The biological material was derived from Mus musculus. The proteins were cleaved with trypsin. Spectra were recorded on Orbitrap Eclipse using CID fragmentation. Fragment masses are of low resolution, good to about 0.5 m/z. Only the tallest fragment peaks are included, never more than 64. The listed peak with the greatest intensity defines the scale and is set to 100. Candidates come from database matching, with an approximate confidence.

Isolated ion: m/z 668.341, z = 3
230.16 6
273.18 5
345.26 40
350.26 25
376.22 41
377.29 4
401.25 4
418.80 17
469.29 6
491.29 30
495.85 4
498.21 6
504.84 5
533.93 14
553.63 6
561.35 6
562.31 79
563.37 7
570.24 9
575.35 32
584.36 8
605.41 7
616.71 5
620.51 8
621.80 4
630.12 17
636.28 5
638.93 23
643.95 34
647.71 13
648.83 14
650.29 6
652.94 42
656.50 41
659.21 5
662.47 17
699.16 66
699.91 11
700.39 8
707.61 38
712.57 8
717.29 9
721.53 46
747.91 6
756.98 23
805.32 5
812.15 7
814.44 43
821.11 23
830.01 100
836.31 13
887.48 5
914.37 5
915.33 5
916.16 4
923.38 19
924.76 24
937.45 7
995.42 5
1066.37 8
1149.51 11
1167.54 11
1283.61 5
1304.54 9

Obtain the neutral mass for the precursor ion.
2002.001 Da, from (m/z − 1.00728) × 3.

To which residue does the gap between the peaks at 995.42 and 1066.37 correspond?
Difference 70.95, in line with alanine (A) (residue mass 71.04).

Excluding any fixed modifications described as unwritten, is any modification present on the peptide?
Yes. What should be reported: a TMT 6/10/11-plex tag on the N-terminus and a TMT 6/10/11-plex tag on K14.

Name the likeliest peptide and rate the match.
[+229.1629]-DPQHSSNATHHADK[+229.1629]
ID confidence: 99%

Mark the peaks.
y1 = 376.22, y2 = 491.29, y3 = 562.31, y4 = 699.16, y4(2+) = 350.26, y5 = 836.31, y5(2+) = 418.80, y6 = 937.45, y6(2+) = 469.29, y7(2+) = 504.84, y9(2+) = 605.41, y10(2+) = 648.83, y11(2+) = 717.29, y13(2+) = 830.01, b1 = 345.26, b3 = 570.24, b7 = 995.42, b7(2+) = 498.21, b8 = 1066.37, b8(2+) = 533.93, b9 = 1167.54, b9(2+) = 584.36, b10 = 1304.54, b10(2+) = 652.94, b11(2+) = 721.53, b12(2+) = 756.98, b13(2+) = 814.44, y7-H2O(2+) = 495.85, y13-H2O(2+) = 821.11, b9-H2O = 1149.51, b9-H2O(2+) = 575.35, b10-H2O(2+) = 643.95, b11-H2O(2+) = 712.57, b12-H2O(2+) = 747.91, b13-H2O(2+) = 805.32, precursor-H2O(3+) = 662.47, y1 isotope = 377.29, y3 isotope = 563.37

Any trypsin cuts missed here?
No, none.